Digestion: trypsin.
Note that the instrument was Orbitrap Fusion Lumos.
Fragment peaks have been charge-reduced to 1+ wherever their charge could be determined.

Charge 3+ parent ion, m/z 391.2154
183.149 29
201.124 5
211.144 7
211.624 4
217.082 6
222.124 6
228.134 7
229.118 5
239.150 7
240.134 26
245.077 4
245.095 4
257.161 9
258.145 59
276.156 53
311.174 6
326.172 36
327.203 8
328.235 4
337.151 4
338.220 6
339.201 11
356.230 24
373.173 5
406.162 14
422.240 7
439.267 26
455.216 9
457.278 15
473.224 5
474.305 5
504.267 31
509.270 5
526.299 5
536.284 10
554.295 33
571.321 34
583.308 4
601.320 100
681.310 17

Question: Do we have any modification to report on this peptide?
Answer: No, none to report.

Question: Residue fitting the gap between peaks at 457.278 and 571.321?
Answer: The peaks are 114.043 apart, matching asparagine (N) with residue mass 114.043.

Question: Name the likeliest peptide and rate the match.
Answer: KQVTNPIDEK, probability 99%

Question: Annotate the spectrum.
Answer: int PI-28 at 183.149, int VT at 201.124, int PI at 211.144, int DE-28 at 217.082, int QV at 228.134, int ID at 229.118, b2-18 at 239.150, b2-17 at 240.134, int DE at 245.077, b2 at 257.161, y2-18 at 258.145, y2 at 276.156, int PID at 326.172, a3 at 328.235, b3-18 at 338.220, b3-17 at 339.201, b3 at 356.230, y3-18 at 373.173, b4-18 at 439.267, int PIDE at 455.216, b4 at 457.278, y4 at 504.267, b5-17 at 554.295, b5 at 571.321, y5-18 at 583.308, y5 at 601.320

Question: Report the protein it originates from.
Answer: DNA-directed RNA polymerase I subunit RPA43 (RPA43, P46669), residues 22 to 31.